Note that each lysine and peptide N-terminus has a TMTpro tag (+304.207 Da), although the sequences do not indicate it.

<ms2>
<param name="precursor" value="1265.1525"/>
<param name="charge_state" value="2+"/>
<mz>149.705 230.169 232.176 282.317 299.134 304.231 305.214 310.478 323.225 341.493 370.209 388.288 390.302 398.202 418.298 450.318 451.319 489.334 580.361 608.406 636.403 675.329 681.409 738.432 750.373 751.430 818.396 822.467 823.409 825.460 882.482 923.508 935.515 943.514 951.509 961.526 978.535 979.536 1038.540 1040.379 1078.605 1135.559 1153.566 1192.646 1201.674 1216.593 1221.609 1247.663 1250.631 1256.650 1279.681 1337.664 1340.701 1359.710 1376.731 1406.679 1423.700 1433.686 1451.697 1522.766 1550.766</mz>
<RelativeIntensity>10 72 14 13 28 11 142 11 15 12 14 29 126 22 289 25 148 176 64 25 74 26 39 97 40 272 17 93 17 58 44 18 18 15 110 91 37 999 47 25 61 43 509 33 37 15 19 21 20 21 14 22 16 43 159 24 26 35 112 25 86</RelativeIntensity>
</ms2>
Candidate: IAFDAESDPSNVPGSGTEK
Posterior probability: 0.99
PTMs: only the fixed ones
Formula: C97[13C]14H175N23[15N]4O39
Monoisotopic mass: 2528.2892 Da
Explained intensity: 88%
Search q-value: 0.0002
Organism: Mus musculus
Residues whose order the peaks leave open: none
Fragment annotation:
451.319: y1+
580.361: y2+
681.409: y3+
738.432: y4+
825.460: y5+
882.482: y6+
979.536: y7+
1078.605: y8+
1192.646: y9+
1279.681: y10+
1376.731: y11+
418.298: b1+
489.334: b2+
636.403: b3+
751.430: b4+
822.467: b5+
951.509: b6+
1038.540: b7+
1153.566: b8+
1250.631: b9+
1337.664: b10+
1451.697: b11+
1550.766: b12+
961.526: y7-H2O+
1359.710: y11-NH3+
1135.559: b8-H2O+
1433.686: b11-H2O+
390.302: a1+
608.406: a3+
923.508: a6+
1423.700: a11+
1522.766: a12+
299.134: int. PSN
398.202: int. PSNV
305.214: tag ion

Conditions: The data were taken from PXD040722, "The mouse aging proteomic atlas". The sample was sourced from Mus musculus. Sample details: strain: C57BL/6J; genotype: wild type; mixed in run: ages 6, 15, 24 and 30 months. The protein sample was treated with trypsin for digestion. The measurements were made on Orbitrap Fusion Lumos.